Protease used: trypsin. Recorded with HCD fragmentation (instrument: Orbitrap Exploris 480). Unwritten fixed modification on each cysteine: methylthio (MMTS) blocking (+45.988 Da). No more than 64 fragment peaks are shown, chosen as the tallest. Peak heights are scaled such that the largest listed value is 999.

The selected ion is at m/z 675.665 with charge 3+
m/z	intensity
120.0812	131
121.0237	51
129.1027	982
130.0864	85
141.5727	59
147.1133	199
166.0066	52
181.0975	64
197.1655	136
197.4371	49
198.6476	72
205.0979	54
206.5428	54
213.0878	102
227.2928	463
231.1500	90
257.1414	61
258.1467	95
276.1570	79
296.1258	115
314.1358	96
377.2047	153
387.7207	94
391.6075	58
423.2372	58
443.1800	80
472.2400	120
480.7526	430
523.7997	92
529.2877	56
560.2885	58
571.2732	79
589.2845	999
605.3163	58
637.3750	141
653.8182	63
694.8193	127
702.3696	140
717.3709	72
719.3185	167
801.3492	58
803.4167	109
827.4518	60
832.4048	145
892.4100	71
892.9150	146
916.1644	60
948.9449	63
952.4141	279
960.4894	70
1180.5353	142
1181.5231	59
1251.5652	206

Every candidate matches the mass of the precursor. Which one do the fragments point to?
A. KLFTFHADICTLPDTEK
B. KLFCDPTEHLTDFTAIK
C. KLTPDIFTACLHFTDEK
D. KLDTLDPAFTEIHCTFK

Option A. b and y ions matched in the spectrum: 17 for A, 3 for B, 4 for C and 3 for D.

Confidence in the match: 0.99
Annotation: immonium F (120.08) | y1-H2O (129.10) | y1-NH3 (130.09) | y1 (147.11) | int PD (213.09) | y2-H2O (258.15) | y2 (276.16) | int PDT-H2O (296.13) | int PDT (314.14) | y3 (377.20) | b6++ (387.72) | b7++ (423.24) | int PDTE (443.18) | b8-NH3++ (472.24) | b8++ (480.75) | y5-H2O (571.27) | y5 (589.28) | b5 (637.38) | y12++ (694.82) | y6 (702.37) | y7 (803.42) | b7-H2O (827.45) | y15++ (892.41) | y15++ isotope (892.92) | y16++ (948.94) | y8 (952.41) | b8 (960.49) | y10 (1180.54) | y11 (1251.57)